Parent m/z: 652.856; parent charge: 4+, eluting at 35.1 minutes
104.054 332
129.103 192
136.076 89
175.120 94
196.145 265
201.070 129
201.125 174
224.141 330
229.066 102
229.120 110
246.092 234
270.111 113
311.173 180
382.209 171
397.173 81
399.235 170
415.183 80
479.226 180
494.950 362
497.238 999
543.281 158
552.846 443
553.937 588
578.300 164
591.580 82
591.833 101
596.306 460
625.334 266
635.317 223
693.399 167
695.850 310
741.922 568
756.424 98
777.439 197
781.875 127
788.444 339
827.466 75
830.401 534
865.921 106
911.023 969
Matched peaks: 175.120 is y1, 693.399 is y12^2, 741.922 is y13^2, 494.950 is y13^3, 777.439 is y14^2, 911.023 is y17^2, 788.444 is y22^3, 591.580 is y22^4, 246.092 is b2, 229.066 is b2-NH3, 399.235 is EIR internal, 415.183 is PDTT internal, 543.281 is PDTTK internal, 104.054 is M immonium, 591.833 is y22^4 M+1
Likeliest peptide: MNPDTTKPAVAPGSLEEALLEIRR (90%)
Formula: C112H190N32O37S; Monoisotopic mass: 2607.3690 Da; Intensity explained: 38%; Bonds covered: 6 of 23; Order taken from the database: M1-N2, P3-K7, P8-V10, G13-R23

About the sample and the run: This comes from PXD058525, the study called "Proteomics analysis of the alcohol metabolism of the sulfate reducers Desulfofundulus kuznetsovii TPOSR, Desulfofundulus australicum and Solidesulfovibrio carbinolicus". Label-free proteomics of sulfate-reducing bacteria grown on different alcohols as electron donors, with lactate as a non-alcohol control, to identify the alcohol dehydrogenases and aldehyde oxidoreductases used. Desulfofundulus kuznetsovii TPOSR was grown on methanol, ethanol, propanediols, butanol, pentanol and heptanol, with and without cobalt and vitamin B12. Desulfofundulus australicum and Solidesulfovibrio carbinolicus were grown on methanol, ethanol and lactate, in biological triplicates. Recorded for this sample: material: cells; genotype: wild type; treatment: electron donor: methanol; dose: 20 mM; medium: sulfate basal medium with cobalt and vitamin B12; time: mid-exponential phase. The enzyme used for digestion was trypsin. Note that the data were acquired on Orbitrap Exploris 480 with HCD fragmentation.